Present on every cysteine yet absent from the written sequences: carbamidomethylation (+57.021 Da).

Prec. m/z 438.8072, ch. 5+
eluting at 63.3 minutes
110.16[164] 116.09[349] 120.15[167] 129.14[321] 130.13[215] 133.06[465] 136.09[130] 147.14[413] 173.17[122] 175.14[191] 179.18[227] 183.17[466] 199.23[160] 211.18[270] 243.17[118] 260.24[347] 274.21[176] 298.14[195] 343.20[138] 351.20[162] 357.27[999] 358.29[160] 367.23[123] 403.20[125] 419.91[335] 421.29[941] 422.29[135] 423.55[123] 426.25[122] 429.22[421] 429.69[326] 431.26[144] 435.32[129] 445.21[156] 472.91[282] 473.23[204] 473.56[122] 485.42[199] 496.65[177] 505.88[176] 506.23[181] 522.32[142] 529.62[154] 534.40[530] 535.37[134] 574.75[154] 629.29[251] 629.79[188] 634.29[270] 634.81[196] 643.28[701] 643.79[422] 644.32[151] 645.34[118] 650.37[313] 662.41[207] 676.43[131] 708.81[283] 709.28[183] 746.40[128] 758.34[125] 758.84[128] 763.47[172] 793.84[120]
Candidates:
* KCHFCQSISHMVASCPLK (almost certain)
Mods: only the fixed ones | Molecular formula: C92H148N28O26S4 | Calculated monoisotopic mass: 2189.0002 Da | Precursor mass error: -0.3 ppm | Explained intensity: 31% | Bonds covered: 11 of 17 | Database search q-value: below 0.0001 | Protein match: Protein lin-28 homolog A (LIN28A, Q9H9Z2) | Location: 160-177 | Species: Homo sapiens | Precursor neutral mass: 2189.000 Da
Assignments:
110.16,immonium H
120.15,immonium F
129.14,y1-18
147.14,y1
243.17,y2-17
260.24,y2
357.27,y3
358.29,y3 iso1
367.23,b5^2+
426.25,b3
429.22,b10^3+
431.26,b6^2+
574.75,b9^2+
643.28,b10^2+
708.81,b11^2+
758.34,b12^2+
793.84,b13^2+

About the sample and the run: The sample was sourced from Homo sapiens. The peptides come from proteins digested with trypsin. Acquired on Orbitrap Fusion Lumos with HCD. Low-resolution MS/MS; allow 0.5 m/z on fragment masses.